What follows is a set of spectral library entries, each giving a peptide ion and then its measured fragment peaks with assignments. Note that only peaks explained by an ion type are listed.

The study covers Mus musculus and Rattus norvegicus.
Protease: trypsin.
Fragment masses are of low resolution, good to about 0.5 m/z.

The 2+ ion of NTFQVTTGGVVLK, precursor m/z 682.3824
359.26 12 y3
363.19 13 b3
473.27 7 b4-H2O
491.24 7 b4
515.33 10 y5
572.34 37 y6
574.78 20 y11^2+
590.32 27 b5
774.53 100 y8
775.55 9 y8 isotope
792.44 9 b7
831.37 10 b8-H2O
855.54 6 y9-H2O
873.58 65 y9
1001.76 51 y10
1005.47 8 b10
1148.75 27 y11
1217.72 7 b12
Certainty: 0.99